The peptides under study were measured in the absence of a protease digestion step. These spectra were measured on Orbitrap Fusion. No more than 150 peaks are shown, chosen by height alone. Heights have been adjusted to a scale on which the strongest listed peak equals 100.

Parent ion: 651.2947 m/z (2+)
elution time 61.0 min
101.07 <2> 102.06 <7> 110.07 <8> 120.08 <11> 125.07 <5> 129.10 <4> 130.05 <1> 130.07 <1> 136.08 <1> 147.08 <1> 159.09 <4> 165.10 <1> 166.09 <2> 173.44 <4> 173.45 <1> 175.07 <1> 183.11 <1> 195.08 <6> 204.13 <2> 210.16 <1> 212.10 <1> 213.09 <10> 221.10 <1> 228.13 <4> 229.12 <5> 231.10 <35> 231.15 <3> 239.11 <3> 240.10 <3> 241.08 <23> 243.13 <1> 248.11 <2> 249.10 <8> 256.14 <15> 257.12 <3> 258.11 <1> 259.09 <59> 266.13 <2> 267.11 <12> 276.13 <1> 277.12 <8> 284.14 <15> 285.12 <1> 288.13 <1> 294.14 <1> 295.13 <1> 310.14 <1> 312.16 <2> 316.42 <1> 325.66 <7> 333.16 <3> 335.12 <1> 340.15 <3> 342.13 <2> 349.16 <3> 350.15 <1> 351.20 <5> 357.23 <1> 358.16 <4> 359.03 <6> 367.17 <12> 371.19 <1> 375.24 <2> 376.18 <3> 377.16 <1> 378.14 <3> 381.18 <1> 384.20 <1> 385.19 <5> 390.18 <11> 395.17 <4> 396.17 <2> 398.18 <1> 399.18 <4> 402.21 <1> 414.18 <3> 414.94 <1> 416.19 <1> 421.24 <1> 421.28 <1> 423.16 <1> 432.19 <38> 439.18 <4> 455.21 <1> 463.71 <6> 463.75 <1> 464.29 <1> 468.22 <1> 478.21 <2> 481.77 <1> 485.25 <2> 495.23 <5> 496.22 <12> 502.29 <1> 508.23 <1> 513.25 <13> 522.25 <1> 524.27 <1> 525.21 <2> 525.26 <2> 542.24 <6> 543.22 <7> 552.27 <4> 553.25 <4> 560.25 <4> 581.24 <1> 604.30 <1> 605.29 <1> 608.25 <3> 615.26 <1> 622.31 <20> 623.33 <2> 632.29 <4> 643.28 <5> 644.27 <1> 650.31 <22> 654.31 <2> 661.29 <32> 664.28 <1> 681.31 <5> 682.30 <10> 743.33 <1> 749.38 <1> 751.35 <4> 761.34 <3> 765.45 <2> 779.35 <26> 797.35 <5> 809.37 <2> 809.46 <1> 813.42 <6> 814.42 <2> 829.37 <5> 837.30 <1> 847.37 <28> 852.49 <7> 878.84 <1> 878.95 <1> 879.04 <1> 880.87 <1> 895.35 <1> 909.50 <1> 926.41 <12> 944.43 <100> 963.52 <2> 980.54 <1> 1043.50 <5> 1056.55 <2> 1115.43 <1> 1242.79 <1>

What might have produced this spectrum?
EEVPWTQHEF
Probability correct: 0.99

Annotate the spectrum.
y7	944.43
b2	259.09
y3	432.19
a2	231.10
y5	661.29
y6	847.37
internal-PWTQHE	779.35
b2-18	241.08
internal-PWTQH	650.31
internal-PW-28	256.14
internal-PW	284.14
y8-18(2+)	513.25
internal-HE	267.11
internal-TQH	367.17
internal-TQHE	496.22
y7-18	926.41
imm. F	120.08
imm. H	110.07
y2-18	277.12
internal-HE-18	249.10
y4-17	543.22
a1	102.06
y4-18	542.24
y7-18(2+)	463.71
internal-PWT	385.19
y6-18	829.37
y5-18	643.28
internal-EV	229.12
y8	1043.50
b3	358.16
internal-QHE	395.17
internal-WTQH	553.25
y4	560.25
imm. W	159.09
internal-HE-28	239.11
b3-18	340.15
internal-TQH-18	349.16
y3-18	414.18
imm. Q	101.07
internal-QHE 13C	396.17
y1	166.09
internal-QH	266.13
y5-17	644.27
internal-WT	288.13
internal-WTQ-18	398.18
y8(2+)	522.25
b4	455.21
internal-QHE-18	377.16
y2	295.13
internal-WTQ	416.19

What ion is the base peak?
The signal at m/z 944.43 is annotated y7: the last 7 residues (PWTQHEF), charge 1+.

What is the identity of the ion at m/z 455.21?
The peak at m/z 455.21 is assigned to b4, which represents the first 4 residues (EEVP), charge 1+.

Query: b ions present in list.
b2, b3 and b4.

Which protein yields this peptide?
Kinesin-like protein KIF1B (KIF1B, O60333), residues 735 to 744.